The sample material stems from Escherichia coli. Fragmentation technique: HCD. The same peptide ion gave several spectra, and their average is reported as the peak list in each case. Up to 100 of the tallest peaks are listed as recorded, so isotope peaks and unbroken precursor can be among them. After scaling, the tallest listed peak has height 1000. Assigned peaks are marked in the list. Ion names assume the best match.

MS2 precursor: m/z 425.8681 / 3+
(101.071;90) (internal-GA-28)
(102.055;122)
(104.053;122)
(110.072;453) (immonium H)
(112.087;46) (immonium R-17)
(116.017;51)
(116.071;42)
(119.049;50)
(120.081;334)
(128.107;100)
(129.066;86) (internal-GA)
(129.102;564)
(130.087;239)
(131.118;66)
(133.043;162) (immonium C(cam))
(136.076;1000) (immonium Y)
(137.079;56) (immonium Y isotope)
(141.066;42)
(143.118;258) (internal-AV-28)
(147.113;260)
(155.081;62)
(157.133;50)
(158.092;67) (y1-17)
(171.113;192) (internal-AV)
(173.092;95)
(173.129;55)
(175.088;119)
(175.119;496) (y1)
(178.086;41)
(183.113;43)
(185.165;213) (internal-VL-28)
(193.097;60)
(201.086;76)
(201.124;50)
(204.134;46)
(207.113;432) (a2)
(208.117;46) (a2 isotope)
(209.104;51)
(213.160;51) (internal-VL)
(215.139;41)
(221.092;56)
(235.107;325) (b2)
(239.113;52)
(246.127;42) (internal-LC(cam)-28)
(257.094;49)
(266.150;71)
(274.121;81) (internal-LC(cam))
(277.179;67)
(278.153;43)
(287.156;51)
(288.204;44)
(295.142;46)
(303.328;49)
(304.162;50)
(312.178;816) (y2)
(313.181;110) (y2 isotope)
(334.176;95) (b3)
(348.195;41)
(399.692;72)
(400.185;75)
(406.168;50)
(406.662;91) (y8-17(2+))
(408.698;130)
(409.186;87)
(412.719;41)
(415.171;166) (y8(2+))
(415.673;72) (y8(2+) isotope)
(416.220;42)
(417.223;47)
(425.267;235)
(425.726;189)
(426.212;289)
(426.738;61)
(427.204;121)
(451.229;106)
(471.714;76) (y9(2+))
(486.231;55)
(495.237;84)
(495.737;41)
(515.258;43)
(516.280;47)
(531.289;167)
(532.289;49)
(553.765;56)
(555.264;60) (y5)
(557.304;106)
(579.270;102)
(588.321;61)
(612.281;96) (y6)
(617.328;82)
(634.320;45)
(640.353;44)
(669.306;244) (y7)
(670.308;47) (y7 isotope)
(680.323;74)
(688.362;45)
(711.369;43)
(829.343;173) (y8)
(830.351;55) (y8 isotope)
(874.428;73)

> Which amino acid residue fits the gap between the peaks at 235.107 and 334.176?
Gap: 99.069 | Match: valine (V) | Residue mass: 99.068

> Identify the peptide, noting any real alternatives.
YAVLC(cam)GGGAN(deam)HR (firm)